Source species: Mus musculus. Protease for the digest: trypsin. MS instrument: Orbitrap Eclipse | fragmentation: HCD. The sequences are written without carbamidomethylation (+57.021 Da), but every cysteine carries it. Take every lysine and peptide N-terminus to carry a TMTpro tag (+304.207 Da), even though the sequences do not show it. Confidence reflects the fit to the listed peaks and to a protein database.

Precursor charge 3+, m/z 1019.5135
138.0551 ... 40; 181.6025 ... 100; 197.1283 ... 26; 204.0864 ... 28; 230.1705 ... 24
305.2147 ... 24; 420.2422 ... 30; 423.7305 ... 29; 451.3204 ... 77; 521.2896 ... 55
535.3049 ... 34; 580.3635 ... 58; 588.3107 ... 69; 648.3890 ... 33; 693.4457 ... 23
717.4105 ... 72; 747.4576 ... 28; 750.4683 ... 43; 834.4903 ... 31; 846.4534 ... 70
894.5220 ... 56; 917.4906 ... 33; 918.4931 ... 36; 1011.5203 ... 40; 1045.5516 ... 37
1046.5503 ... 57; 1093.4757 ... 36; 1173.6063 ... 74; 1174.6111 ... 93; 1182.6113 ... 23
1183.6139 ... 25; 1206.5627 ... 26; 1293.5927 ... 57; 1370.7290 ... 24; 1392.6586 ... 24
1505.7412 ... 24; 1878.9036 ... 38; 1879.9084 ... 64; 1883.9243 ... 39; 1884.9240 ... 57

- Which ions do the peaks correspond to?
  tag ion 305.2147
b1 420.2422
y1 451.3204
b2 521.2896
y2 580.3635
y3 693.4457
b4 717.4105
y4 750.4683
b5 846.4534
y6 894.5220
b6 917.4906
b6 isotope 918.4931
b7 1045.5516
b8 1173.6063
b8 isotope 1174.6111
y8 1182.6113
y8 isotope 1183.6139
y15 1883.9243
y15 isotope 1884.9240

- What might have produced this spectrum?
  1. DTPVEAQQPVSSEAMCQGSGLEK (99%)

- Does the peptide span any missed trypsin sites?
  Count: 0.

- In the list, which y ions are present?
  y1, y2, y3, y4, y6, y8 and y15.

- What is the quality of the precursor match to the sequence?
  That is an error of +3.2 ppm, since the calculated m/z is 1019.5102.

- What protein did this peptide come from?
  WD repeat-containing protein 47 (Wdr47, Q8CGF6), residues 379 to 401.